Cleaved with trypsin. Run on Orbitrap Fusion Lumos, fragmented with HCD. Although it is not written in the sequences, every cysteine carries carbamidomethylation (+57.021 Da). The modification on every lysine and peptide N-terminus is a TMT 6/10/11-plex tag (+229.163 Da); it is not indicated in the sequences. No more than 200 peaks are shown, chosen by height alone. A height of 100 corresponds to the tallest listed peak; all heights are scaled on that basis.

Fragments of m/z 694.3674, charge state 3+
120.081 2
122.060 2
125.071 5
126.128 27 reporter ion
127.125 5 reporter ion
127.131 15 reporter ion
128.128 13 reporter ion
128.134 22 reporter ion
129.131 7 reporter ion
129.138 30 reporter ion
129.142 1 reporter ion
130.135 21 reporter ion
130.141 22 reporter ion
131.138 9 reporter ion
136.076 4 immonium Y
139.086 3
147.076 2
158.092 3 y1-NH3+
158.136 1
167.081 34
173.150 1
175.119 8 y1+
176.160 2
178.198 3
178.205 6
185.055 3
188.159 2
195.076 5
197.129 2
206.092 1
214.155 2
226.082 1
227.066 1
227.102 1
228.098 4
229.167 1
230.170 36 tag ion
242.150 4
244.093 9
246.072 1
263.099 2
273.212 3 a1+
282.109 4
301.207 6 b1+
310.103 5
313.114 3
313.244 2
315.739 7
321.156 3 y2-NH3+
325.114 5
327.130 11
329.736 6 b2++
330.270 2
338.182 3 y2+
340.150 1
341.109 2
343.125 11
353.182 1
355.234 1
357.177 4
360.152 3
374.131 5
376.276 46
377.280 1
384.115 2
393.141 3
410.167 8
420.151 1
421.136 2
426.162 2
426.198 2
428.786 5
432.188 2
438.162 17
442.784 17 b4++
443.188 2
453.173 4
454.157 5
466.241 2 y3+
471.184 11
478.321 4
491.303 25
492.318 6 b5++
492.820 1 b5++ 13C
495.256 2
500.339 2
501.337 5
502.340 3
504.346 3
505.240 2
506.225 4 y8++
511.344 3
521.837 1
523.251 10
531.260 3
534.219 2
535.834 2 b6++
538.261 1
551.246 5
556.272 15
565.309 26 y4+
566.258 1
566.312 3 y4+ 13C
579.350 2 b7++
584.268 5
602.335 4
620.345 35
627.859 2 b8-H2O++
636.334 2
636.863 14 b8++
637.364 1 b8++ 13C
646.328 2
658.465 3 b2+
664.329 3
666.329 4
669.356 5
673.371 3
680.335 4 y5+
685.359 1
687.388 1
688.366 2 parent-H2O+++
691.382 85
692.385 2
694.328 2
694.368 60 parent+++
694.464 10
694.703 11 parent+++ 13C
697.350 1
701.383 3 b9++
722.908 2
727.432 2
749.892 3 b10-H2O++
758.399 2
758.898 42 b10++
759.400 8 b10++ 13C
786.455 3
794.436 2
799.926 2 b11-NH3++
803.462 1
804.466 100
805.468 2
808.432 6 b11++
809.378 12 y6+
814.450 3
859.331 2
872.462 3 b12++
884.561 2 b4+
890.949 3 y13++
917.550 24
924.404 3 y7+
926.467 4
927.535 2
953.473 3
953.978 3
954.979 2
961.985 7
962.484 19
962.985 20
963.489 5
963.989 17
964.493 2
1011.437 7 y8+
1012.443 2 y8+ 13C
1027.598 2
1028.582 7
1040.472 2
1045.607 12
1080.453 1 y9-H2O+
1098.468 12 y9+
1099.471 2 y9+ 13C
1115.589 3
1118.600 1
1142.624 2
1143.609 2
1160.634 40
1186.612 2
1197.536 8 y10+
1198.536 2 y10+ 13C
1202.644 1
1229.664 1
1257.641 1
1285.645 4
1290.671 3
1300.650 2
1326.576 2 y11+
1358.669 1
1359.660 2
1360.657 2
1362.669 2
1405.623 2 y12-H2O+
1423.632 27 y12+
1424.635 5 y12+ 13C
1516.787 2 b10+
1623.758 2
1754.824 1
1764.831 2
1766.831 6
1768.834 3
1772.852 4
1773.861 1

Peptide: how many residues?
14 residues in total.

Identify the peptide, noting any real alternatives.
AKPEVSSDEDVQYR
Conf.: 0.99

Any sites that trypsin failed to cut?
None.

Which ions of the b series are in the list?
b1, b2, b4, b5, b6, b7, b8, b9, b10, b11 and b12.